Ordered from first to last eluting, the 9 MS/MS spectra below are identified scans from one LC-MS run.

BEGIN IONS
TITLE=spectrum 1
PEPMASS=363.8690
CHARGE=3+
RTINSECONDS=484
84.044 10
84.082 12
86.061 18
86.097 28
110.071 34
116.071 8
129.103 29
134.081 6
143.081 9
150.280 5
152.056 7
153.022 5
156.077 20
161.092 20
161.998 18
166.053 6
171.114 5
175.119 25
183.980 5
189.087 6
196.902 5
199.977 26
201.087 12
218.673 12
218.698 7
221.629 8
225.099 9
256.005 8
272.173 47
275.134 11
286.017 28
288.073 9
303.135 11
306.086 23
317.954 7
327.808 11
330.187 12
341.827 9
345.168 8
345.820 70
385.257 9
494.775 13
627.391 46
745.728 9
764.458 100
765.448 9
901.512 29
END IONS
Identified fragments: y1 +R at 175.119, y2 +P at 272.173, y3 +I at 385.257, y6 +GGK at 627.391, y7 +H at 764.458, y8 +H at 901.512, y9^2 +S at 494.775, y9^3 at 330.187, b2 +TS at 189.087, a2 at 161.092, internal-SH at 225.099, imm. K-NH3 at 84.082, imm. L/I at 86.097, imm. H at 110.071
Likeliest peptide: TSHHGGKIPR [confident]
Calculated mass: 1088.5839 Da
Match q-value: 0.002
Taxon: Homo sapiens
Measured neutral mass: 1088.585 Da
Order not fixed by the main ion series: G5-K7

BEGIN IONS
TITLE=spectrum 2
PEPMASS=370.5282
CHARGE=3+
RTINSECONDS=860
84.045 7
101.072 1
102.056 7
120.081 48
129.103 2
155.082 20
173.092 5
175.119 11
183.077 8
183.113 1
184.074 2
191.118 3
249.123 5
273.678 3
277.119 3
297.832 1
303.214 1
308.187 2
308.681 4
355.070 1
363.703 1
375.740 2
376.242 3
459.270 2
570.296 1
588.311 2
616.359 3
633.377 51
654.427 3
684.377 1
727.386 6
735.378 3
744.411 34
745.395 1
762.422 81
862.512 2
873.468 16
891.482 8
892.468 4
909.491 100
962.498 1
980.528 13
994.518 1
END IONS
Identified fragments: y1 +R at 175.119, y2 +K at 303.214, y4^2 +SR at 273.678, y5 +S at 633.377, y6 +E at 762.422, y7 +F at 909.491, y8 +A at 980.528, y5-NH3 at 616.359, y5-H2O^2 at 308.187, y5-NH3^2 at 308.681, y6-H2O at 744.411, y6-NH3 at 745.395, y7-H2O at 891.482, y7-NH3 at 892.468, b2-H2O at 183.077, a1 at 102.056, a2 at 173.092, internal-FE-CO at 249.123, internal-FE at 277.119, internal-SSRK at 459.270, imm. E-H2O at 84.045, imm. F at 120.081
Likeliest peptide: EAFESSRKR [confident]
Calculated mass: 1108.5625 Da
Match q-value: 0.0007
Taxon: Homo sapiens
Measured neutral mass: 1108.563 Da
Order not fixed by the main ion series: S6-R7

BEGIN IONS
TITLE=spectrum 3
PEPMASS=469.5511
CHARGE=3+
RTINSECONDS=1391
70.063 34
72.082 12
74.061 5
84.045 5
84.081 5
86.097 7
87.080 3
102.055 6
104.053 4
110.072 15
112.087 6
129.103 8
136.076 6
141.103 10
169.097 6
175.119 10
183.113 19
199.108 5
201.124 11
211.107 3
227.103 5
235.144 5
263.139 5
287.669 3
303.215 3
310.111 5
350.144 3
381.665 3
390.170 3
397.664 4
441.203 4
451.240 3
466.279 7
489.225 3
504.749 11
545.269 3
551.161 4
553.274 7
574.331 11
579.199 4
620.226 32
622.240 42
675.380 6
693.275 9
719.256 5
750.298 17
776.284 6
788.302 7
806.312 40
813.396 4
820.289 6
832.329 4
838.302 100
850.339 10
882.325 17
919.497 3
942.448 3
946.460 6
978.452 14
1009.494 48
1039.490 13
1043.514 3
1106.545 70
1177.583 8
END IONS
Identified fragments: y1 +R at 175.119, y2 +K at 303.215, y3 +Y at 466.279, y6 +ESM at 813.396, y8 +PE at 1039.490, b3-H2O at 350.144, a1 at 102.055, imm. T at 74.061, imm. E-H2O at 84.045, imm. K-NH3 at 84.081, imm. M at 104.053, imm. H at 110.072, imm. R-NH3 at 112.087, imm. Y at 136.076
Likeliest peptide: ETHPEESMYKR [fairly confident]
Calculated mass: 1405.6296 Da
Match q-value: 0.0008
Taxon: Homo sapiens
Measured neutral mass: 1405.631 Da
Order not fixed by the main ion series: E1-H3, P4-E5, E6-M8

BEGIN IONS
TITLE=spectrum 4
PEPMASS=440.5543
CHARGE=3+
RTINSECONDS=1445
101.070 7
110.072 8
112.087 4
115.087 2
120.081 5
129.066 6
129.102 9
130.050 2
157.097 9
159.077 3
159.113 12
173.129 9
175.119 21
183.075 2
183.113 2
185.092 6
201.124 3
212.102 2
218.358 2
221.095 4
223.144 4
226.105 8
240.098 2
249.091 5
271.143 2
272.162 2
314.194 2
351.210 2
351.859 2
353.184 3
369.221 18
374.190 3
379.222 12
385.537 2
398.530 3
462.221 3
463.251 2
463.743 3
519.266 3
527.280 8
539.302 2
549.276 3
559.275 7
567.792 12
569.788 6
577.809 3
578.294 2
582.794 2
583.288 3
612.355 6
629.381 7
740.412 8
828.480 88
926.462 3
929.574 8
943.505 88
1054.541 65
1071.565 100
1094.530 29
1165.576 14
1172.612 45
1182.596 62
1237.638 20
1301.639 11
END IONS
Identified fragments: y1 +R at 175.119, y5 at 629.381, y6^2 +Q at 379.222, y7 +A at 828.480, y8 +D at 943.505, y9 +Q at 1071.565, y10 +T at 1172.612, b2 +M(ox)T at 249.091, y2-NH3 at 314.194, y5-NH3 at 612.355, y6-NH3 at 740.412, y8-H2O^2 at 463.251, y8-NH3^2 at 463.743, y9-NH3 at 1054.541, y9-H2O^2 at 527.280, y10-H2O^2 at 577.809, y10-NH3^2 at 578.294, b2-CH4SO at 185.092, a2 at 221.095, imm. Q at 101.070, imm. R-NH3 at 112.087
Likeliest peptide: M(ox)TQDAQNALRR [confident]
Calculated mass: 1318.6412 Da
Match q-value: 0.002
Taxon: Homo sapiens
Measured neutral mass: 1318.641 Da
Order not fixed by the main ion series: N7-R10

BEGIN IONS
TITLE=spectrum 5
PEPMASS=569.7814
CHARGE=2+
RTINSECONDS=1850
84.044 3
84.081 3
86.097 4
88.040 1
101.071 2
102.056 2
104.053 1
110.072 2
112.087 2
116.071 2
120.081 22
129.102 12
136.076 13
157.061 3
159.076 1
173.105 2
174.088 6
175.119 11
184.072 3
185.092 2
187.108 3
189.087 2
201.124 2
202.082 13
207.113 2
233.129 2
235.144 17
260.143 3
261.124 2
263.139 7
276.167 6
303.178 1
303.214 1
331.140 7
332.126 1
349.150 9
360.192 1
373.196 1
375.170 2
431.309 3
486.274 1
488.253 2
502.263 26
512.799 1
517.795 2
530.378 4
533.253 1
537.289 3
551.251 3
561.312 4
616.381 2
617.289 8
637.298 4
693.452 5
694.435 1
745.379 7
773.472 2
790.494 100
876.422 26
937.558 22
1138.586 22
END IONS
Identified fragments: y1 +R at 175.119, y2 +T at 276.167, y4 +PE at 502.263, y5 +D at 617.289, y6 +K at 745.379, y6^2 at 373.196, y7 +M at 876.422, y8^2 +V at 488.253, b2 +YV at 263.139, b5 +MKD at 637.298, a2 at 235.144, internal-MKD at 375.170, imm. E-H2O at 84.044, imm. K-NH3 at 84.081, imm. D at 88.040, imm. E at 102.056, imm. M at 104.053, imm. R-NH3 at 112.087, imm. Y at 136.076
Likeliest peptide: YVMKDPETR [confident]
Calculated mass: 1137.5488 Da
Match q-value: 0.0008
Taxon: Homo sapiens
Measured neutral mass: 1137.548 Da
Order not fixed by the main ion series: P6-E7
Probable co-eluting peptide: NSFPYVKKR [z=2] - b2 at 202.082, y2 at 303.214, b3 at 349.150, y3 at 431.309, y4 at 530.378, y6 at 790.494, y7 at 937.558

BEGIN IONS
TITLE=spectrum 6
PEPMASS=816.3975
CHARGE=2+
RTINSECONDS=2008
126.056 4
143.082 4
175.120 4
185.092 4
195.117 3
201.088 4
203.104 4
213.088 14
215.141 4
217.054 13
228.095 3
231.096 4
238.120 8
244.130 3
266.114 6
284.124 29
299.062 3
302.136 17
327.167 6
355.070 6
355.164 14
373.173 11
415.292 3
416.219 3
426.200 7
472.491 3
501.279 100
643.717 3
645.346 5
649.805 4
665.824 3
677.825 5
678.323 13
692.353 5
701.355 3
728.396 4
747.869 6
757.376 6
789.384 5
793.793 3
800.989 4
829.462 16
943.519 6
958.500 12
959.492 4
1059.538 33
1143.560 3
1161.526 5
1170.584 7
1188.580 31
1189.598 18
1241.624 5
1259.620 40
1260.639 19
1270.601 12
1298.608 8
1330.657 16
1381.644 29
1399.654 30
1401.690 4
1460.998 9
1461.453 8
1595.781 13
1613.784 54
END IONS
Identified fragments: y6 at 728.396, y7 +T at 829.462, y8 +E at 958.500, y9 +T at 1059.538, y10 +E at 1188.580, y11 +A at 1259.620, y12 +A at 1330.657, y12^2 at 665.824, y13 +A at 1401.690, y13^2 at 701.355, b2 +ET at 231.096, b3 +A at 302.136, b4 +A at 373.173, b11 at 1161.526, b12 +H at 1298.608, b12^2 at 649.805, b13 +T at 1399.654, y2-H2O at 215.141, y10-H2O at 1170.584, y11-H2O at 1241.624, y13-H2O^2 at 692.353, b2-H2O at 213.088, b3-H2O at 284.124, b4-H2O at 355.164, b5-H2O at 426.200, b13-H2O at 1381.644, b14-H2O^2 at 747.869, a2 at 203.104, a12 at 1270.601, internal-AA at 143.082, internal-AE at 201.088, internal-TAA at 244.130
Likeliest peptide: ETAAAETETRTHTLT [confident]
Calculated mass: 1630.7798 Da
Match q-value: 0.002
Taxon: Homo sapiens
Measured neutral mass: 1630.780 Da
Order not fixed by the main ion series: E1-T2, R10-T11, L14-T15

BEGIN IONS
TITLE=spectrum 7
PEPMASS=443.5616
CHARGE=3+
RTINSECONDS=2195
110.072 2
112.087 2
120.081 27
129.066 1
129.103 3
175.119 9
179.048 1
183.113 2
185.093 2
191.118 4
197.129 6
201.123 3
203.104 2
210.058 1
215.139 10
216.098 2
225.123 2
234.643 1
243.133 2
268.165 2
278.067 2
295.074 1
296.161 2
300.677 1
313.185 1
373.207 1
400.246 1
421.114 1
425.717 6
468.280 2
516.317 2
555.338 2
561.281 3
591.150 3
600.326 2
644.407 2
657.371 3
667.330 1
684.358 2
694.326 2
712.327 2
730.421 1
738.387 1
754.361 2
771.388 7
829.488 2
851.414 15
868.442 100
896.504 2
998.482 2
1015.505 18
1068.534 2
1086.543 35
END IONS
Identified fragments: y1 +R at 175.119, y3 +HR at 468.280, y3^2 at 234.643, y5 +SE at 684.358, y6 +S at 771.388, y7 +P at 868.442, y8 +F at 1015.505, y9 +A at 1086.543, y10^2 +L at 600.326, b2 +EL at 243.133, y5-NH3 at 667.330, y6-NH3 at 754.361, y7-NH3 at 851.414, y7-H2O^2 at 425.717, y8-NH3 at 998.482, y9-H2O at 1068.534, b2-H2O at 225.123, b3-H2O at 296.161, a2 at 215.139, internal-PS at 185.093, internal-PSSEHR at 694.326, imm. H at 110.072, imm. R-NH3 at 112.087, imm. F at 120.081
Likeliest peptide: ELAFPSSEHRR [confident]
Calculated mass: 1327.6633 Da
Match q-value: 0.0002
Measured neutral mass: 1327.663 Da
Order not fixed by the main ion series: S7-E8, H9-R10

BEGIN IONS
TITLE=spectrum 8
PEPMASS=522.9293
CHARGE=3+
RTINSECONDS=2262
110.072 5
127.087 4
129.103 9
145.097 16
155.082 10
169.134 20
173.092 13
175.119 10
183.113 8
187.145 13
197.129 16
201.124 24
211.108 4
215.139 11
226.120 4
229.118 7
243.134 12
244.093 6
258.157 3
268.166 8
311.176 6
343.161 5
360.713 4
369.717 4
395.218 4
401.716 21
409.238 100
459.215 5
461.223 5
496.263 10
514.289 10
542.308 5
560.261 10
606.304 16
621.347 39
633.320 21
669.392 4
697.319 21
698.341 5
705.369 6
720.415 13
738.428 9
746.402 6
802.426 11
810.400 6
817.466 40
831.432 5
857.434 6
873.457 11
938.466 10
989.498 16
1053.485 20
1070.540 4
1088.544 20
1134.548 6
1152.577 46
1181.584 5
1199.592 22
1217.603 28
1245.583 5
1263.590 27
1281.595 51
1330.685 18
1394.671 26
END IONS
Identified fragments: y1 +R at 175.119, y3 +HM(ox) at 459.215, y4 +T at 560.261, y5 +H at 697.319, y6 +I at 810.400, y7 +Q at 938.466, y8 +D at 1053.485, y9 +V at 1152.577, y10 +E at 1281.595, y11 +I at 1394.671, b2 +AT at 173.092, b5 +IEV at 514.289, y2-CH4SO at 258.157, y3-CH4SO at 395.218, y4-CH4SO at 496.263, y5-CH4SO at 633.320, y6-CH4SO at 746.402, y7-NH3^2 at 461.223, y9-H2O at 1134.548, y10-CH4SO at 1217.603, y10-H2O at 1263.590, y11-CH4SO at 1330.685, b2-H2O at 155.082, b3-H2O at 268.166, b9-H2O at 989.498, a2 at 145.097, internal-VDQ at 343.161, imm. H at 110.072
Likeliest peptide: ATIEVDQIHTHM(ox)R [confident]
Calculated mass: 1565.7620 Da
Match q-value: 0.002
Taxon: Homo sapiens
Measured neutral mass: 1565.766 Da
Order not fixed by the main ion series: A1-T2, H11-M12

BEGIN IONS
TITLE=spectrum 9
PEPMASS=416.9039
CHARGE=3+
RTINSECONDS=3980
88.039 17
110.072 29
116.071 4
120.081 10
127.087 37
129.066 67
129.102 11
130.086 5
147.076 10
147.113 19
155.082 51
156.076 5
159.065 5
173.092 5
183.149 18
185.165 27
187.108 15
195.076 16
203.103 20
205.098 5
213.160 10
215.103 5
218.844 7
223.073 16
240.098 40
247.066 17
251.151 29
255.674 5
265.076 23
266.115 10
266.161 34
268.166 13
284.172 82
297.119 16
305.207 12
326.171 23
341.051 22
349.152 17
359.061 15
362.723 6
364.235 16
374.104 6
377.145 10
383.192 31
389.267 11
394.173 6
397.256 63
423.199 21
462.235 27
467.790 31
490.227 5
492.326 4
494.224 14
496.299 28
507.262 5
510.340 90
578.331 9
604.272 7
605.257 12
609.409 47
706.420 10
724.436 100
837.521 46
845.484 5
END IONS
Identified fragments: y1 +K at 147.113, y2 +H at 284.172, y3 +I at 397.256, y4 +I at 510.340, y4^2 at 255.674, y5 +V at 609.409, y5^2 at 305.207, y6 +D at 724.436, y6^2 at 362.723, y7 +L at 837.521, y8^2 +P at 467.790, y9^2 +G at 496.299, y1-H2O at 129.102, y1-NH3 at 130.086, y2-H2O at 266.161, y4-H2O at 492.326, y6-H2O at 706.420, b2-H2O at 240.098, b3-H2O at 297.119, b4-H2O at 394.173, b5-H2O at 507.262, internal-GP-CO at 127.087, internal-GP at 155.082, internal-VI-CO at 185.165, internal-DV-CO at 187.108, internal-VI at 213.160, internal-DV at 215.103, internal-IH at 251.151, internal-GPL at 268.166, internal-PLD at 326.171, internal-IIH at 364.235, internal-GPLD at 383.192, imm. D at 88.039, imm. H at 110.072
Likeliest peptide: EQGPLDVIIHK [confident]
Calculated mass: 1247.6874 Da
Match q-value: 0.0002
Taxon: Homo sapiens
Measured neutral mass: 1247.690 Da
Order not fixed by the main ion series: E1-Q2

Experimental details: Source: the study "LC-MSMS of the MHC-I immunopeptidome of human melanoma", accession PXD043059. Sample organism: Homo sapiens. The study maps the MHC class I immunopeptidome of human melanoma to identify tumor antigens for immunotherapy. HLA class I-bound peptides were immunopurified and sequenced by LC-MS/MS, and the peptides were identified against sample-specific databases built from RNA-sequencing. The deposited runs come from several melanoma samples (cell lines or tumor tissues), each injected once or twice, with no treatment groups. Conditions of this sample: extract: MHC class I immunoprecipitated peptides. These peptides were analyzed without prior protease digestion. Instrument: orbitrap.